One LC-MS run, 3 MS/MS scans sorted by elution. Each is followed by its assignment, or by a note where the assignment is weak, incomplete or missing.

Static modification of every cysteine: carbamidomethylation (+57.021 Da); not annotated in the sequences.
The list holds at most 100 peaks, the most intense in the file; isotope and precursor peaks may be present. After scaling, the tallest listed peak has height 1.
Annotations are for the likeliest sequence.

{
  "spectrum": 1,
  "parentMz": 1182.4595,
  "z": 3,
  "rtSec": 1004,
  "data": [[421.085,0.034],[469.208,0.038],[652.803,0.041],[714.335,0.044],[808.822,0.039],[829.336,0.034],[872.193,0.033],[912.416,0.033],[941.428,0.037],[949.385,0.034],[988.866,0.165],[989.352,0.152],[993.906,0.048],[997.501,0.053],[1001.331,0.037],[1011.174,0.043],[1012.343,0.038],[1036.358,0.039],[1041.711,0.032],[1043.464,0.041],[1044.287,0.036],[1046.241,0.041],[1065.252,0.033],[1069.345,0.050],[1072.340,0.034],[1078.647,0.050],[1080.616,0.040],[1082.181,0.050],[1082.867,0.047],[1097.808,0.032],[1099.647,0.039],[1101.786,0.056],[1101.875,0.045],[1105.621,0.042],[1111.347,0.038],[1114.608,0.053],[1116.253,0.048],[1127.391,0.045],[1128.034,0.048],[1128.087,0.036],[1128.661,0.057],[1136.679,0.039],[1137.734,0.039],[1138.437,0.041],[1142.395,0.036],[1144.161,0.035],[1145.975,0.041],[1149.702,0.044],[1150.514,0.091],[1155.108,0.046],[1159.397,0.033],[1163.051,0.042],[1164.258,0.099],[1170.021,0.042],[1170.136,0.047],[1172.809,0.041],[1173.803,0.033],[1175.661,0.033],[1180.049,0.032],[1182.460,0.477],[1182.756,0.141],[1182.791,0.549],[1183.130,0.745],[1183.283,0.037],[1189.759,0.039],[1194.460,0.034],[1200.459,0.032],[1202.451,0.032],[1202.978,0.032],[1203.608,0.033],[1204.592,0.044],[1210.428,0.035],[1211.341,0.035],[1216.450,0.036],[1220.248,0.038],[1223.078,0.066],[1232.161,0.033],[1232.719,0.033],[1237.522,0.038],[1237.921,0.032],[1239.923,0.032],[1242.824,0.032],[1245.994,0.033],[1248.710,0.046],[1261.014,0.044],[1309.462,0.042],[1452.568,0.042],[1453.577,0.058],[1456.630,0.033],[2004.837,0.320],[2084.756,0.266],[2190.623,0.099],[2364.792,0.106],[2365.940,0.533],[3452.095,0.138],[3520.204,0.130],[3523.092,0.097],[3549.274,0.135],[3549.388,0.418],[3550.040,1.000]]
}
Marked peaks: nothing assigned
Peptide call: not identified

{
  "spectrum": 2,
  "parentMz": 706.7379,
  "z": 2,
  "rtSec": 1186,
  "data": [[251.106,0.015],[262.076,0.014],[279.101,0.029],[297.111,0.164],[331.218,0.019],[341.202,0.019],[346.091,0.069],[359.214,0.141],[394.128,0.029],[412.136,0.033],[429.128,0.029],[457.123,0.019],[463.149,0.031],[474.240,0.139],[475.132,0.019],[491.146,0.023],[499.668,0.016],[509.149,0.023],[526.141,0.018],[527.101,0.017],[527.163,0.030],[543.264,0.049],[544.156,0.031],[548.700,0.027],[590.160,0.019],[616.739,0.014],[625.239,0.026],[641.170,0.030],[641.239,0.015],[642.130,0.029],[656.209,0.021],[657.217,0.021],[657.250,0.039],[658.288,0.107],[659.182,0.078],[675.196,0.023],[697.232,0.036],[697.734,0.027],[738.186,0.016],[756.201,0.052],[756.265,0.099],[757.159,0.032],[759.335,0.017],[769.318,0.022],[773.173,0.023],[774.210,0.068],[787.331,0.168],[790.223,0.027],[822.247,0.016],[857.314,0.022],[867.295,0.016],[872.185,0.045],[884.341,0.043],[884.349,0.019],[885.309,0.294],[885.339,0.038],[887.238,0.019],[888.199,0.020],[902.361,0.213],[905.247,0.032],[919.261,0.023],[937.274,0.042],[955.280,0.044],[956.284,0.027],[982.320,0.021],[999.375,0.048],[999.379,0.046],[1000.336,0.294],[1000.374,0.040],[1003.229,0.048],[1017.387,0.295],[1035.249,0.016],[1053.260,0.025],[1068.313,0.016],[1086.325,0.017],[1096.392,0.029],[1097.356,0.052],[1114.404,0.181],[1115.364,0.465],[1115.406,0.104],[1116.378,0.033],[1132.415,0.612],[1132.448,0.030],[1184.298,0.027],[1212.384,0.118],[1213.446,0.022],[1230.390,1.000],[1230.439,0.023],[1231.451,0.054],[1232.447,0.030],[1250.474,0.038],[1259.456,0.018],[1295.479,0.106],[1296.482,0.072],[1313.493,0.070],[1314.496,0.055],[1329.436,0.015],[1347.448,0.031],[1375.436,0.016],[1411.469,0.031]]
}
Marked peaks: nothing assigned
Peptide call: none found

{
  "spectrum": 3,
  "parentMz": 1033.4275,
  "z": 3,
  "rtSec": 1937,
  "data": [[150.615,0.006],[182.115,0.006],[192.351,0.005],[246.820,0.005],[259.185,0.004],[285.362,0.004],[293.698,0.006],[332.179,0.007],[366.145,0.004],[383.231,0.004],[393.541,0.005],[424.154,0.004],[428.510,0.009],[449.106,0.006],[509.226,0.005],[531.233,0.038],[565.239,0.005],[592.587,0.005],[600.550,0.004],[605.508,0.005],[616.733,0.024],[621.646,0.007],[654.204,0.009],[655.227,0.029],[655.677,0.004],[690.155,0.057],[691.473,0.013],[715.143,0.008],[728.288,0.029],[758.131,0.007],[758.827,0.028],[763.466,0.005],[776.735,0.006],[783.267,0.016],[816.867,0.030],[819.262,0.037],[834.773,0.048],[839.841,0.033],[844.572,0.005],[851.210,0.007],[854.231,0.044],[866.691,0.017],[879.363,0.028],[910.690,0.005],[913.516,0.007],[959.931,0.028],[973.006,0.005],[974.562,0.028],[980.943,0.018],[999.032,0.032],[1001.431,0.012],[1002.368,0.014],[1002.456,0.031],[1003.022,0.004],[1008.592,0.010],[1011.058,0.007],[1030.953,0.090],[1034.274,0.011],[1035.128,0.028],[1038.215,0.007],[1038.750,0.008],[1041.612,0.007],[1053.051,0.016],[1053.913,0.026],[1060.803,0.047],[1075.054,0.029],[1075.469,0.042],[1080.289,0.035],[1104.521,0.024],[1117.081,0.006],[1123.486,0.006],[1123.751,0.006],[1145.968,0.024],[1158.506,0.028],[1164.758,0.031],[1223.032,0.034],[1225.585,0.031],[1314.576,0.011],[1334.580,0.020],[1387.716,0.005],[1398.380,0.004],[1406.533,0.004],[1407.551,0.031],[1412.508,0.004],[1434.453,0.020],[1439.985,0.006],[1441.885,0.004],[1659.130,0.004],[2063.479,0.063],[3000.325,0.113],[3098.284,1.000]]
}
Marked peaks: nothing assigned
Peptide call: no reliable match

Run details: The sample under study is from Homo sapiens. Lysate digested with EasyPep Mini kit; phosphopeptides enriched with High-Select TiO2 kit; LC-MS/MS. Sample details: strain: HEK293T; material: cell lysate; extract: TiO2 phosphopeptide enrichment. Digestion enzyme: trypsin.